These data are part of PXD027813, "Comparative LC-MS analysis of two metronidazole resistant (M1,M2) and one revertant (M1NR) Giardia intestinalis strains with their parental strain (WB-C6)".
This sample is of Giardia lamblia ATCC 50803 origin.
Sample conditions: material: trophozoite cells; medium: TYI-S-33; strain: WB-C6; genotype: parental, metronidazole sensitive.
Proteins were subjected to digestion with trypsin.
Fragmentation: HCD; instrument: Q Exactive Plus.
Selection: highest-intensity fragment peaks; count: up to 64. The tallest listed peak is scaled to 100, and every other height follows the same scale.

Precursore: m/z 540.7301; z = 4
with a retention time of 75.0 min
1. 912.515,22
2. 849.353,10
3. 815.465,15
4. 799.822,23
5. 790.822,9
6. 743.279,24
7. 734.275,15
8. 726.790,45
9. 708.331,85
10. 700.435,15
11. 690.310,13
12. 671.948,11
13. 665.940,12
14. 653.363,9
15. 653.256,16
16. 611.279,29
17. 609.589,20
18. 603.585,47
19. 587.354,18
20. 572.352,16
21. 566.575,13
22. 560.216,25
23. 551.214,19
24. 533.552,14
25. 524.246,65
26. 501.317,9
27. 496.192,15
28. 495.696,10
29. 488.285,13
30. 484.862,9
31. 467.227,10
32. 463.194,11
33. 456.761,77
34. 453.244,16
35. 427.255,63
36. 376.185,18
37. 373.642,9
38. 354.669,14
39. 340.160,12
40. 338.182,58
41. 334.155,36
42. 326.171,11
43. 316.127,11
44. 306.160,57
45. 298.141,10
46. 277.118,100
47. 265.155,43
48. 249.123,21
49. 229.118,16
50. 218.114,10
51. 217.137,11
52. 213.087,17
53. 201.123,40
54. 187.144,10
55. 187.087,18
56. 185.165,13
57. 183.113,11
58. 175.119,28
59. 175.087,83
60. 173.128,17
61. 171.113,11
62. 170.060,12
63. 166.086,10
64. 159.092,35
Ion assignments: 175.119 is y(1) +R | 338.182 is y(2) +Y | 467.227 is y(3) +E | 524.246 is y(4) +G | 611.279 is y(5) +S | 708.331 is y(6) +P | 354.669 is y(6)++ | 743.279 is y(13)++ | 799.822 is y(14)++ +I | 533.552 is y(14)+++ | 849.353 is y(15)++ +V | 566.575 is y(15)+++ | 609.589 is y(16)+++ +E | 334.155 is b(2) +FW | 463.194 is b(3) +E | 726.790 is b(12)++ | 734.275 is y(13)-H2O++ | 790.822 is y(14)-H2O++ | 306.160 is a(2) | 159.092 is immonium W
Leading candidate: FWEVISDEHGVDPSGEYR + a calcium ion in place of two protons (+37.947 Da) (site open) [very likely]
Observed mass: 2158.891 Da